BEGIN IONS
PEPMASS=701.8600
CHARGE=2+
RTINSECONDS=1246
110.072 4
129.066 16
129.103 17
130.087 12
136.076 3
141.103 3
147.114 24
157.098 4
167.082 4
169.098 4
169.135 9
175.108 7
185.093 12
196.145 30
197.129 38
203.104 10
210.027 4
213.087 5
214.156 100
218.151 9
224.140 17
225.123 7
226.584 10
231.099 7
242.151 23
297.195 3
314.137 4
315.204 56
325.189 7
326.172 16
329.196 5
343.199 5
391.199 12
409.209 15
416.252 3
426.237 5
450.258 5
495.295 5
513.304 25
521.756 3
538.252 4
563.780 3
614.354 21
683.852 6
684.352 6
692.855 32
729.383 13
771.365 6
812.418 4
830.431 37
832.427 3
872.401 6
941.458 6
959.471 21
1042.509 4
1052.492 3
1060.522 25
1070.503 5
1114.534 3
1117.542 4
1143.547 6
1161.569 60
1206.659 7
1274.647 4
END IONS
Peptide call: QITTETDTPTPAK - 0.99
Monoisotopic mass: 1401.6987 Da; Error: +4.8 ppm; Explained intensity: 75%; Backbone bonds with an ion: 12 of 12; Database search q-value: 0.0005; Neutral mass: 1401.705 Da; Peptide ends: one end was not made by the enzyme
Labelled peaks:
ion	m/z
y1-H2O	129.103
y1-NH3	130.087
int(PA-CO)	141.103
y1	147.114
int(PA)	169.098
int(TT-CO)	175.108
int(TT-H2O)	185.093
int(TT)	203.104
int(TE-H2O)	213.087
a2	214.156
y2	218.151
b2-H2O	224.140
b2-NH3	225.123
int(TE)	231.099
b2	242.151
y3-H2O	297.195
int(DTP)	314.137
y3	315.204
b3-H2O	325.189
b3-NH3	326.172
b3	343.199
y4	416.252
b4-H2O	426.237
y5-H2O	495.295
y5	513.304
y10-H2O++	521.756
y6	614.354
parent-H2O++	692.855
y7	729.383
y8-H2O	812.418
y8	830.431
b8-H2O	872.401
y9-H2O	941.458
y9	959.471
y10-H2O	1042.509
y10	1060.522
b10-H2O	1070.503
y11	1161.569
y12	1274.647

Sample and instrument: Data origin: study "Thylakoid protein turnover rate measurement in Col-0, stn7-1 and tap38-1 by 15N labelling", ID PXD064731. Sampled organism(s): Arabidopsis thaliana. Thylakoid proteins reduced (TCEP), alkylated (iodoacetamide), trypsin in-solution digest, C18 desalting; nano-LC (Ultimate 3000, PepMap C18) on Orbitrap Exploris 240 with a long acetonitrile gradient; 15N metabolic labelling for turnover. The sample: strain: Col-0; genotype: wild type; treatment: 15N metabolic labelling. Proteins were subjected to digestion with trypsin. Setup: Orbitrap Exploris 240, HCD.